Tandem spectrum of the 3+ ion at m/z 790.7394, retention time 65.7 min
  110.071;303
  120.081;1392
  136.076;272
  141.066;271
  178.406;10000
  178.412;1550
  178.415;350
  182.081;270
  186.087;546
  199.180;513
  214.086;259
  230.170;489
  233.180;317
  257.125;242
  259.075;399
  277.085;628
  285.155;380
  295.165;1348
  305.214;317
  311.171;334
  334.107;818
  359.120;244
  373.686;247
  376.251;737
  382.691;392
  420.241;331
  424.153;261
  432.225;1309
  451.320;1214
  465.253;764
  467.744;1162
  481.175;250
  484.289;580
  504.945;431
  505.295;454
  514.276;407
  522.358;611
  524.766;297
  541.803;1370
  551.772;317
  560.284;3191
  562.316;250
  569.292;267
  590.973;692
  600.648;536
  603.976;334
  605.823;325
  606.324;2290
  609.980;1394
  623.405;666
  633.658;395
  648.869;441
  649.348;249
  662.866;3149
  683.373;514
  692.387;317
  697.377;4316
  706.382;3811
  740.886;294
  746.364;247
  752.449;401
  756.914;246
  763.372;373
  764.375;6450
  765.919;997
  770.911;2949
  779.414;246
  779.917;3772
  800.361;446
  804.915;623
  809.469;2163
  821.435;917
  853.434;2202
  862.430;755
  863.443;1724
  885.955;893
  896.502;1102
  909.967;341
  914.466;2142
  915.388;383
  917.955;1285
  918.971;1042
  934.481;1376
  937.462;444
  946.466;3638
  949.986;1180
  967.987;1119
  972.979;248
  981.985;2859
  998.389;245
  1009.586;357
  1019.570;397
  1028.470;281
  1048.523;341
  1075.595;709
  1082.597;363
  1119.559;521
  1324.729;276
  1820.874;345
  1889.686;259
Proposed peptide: [TMTpro]-DK[TMTpro]DDELSFM[Oxidation]EGAIIY
P(correct): 0.99
Close rivals: none found
Calculated monoisotopic mass: 2369.1958 Da
From protein: Abl interactor 1 (ABI1, Q8IZP0)
Organism: Homo sapiens
Neutral mass: 2369.196 Da
Cleavage: one end was not made by the enzyme
Residues the ladder does not order: K2-D3
Annotation:
F immonium	120.081
Y immonium	136.076
y1	182.081
y2	295.165
cleaved tag	305.214
int M[Oxidation]EG	334.107
b1	420.241
int FM[Oxidation]E	424.153
int FM[Oxidation]EG	481.175
b3^2	484.289
b4^2	541.803
b5^2	606.324
b6^2	662.866
b7-H2O^2	697.377
b7^2	706.382
b8-H2O^2	770.911
b8^2	779.917
b9^2	853.434
b10^2	917.955
b11-H2O^2	937.462
b11^2	946.466
b12-H2O^2	972.979
b12^2	981.985
y9-H2O	1028.470
b4	1082.597
b6	1324.729

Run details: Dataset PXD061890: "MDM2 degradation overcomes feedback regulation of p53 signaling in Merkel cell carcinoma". Material from Homo sapiens was analysed. Proteins were cut into peptides with trypsin. Acquisition details: instrument Orbitrap Fusion Lumos, fragmentation HCD.